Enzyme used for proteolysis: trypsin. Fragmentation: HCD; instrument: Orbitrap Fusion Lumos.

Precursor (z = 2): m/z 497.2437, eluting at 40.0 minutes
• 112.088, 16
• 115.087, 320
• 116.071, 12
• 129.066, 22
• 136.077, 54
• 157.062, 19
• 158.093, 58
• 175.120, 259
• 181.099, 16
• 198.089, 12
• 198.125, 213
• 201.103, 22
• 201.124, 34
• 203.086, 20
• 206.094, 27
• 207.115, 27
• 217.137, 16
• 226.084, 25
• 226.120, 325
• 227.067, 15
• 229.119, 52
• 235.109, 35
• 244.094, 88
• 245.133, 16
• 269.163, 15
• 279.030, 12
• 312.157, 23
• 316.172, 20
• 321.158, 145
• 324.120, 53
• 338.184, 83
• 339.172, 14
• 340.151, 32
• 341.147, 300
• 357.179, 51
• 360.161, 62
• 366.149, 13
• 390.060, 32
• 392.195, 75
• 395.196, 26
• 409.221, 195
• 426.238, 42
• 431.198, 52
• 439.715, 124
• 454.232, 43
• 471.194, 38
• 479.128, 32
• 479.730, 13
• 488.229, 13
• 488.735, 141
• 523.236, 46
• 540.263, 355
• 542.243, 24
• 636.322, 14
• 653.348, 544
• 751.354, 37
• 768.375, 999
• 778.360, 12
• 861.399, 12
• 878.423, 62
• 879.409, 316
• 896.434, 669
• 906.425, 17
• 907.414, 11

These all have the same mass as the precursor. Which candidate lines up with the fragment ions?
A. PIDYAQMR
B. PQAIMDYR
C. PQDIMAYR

PQDIMAYR, choice C. Count the b and y ions that match: 2 for A, 5 for B and 10 for C.

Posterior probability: 0.99
Assigned peaks: y1 175.120 | y2 338.184 | y3 409.221 | y4 540.263 | y5 653.348 | y6 768.375 | y7 896.434 | b2 226.120 | b3 341.147 | b4 454.232 | y1-NH3 158.093 | y2-NH3 321.158 | y3-NH3 392.195 | y4-NH3 523.236 | y5-NH3 636.322 | y6-NH3 751.354 | y7-H2O 878.423 | y7-NH3 879.409 | y7-H2O++ 439.715 | b3-NH3 324.120 | a2 198.125 | a4 426.238 | precursor-NH3++ 488.735 | int. DI-CO 201.124 | int. MA 203.086 | int. AY-CO 207.115 | int. IM-CO 217.137 | int. DI 229.119 | int. AY 235.109 | int. QD 244.094 | int. IM 245.133 | int. IMA 316.172 | int. QDI 357.179 | int. DIM 360.161 | int. MAY 366.149 | int. DIMA 431.198 | Imm-R-NH3 112.088 | Imm-Y 136.077